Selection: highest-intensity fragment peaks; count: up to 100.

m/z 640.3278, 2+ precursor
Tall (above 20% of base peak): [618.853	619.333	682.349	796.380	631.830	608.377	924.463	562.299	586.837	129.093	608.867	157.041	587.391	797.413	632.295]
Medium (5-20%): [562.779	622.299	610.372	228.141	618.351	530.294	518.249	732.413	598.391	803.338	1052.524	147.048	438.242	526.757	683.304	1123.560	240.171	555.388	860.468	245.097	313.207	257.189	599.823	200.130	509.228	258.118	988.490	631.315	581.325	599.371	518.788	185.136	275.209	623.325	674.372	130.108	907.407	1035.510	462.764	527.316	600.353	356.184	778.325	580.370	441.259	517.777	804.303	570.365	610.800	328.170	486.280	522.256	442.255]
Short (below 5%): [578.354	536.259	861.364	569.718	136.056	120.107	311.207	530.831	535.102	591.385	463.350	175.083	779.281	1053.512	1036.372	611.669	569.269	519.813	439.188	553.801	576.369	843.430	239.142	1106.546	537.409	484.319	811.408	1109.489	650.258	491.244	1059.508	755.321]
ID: [Carbamyl]-LAQKNPM[Oxidation]YQK, probability 0.80
Peak identities:
b2 228.14
b3 356.18
y3 438.24
y8-NH3^2 518.25
y8^2 526.76
y9-CH4SO^2 530.29
y9^2 562.30
b5-NH3 581.33
parent-H2O^2 631.32
parent-NH3^2 631.83
y5 682.35
y6 796.38
y7-CH4SO 860.47
y7-NH3 907.41
y7 924.46
b8-NH3 988.49
y8-NH3 1035.51
y8 1052.52
y8 13C 1053.51
y9-NH3 1106.55
y9 1123.56

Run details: Origin (species): Homo sapiens. The proteins were cleaved with trypsin. The spectra come from Orbitrap Fusion Lumos, and fragmentation was by HCD.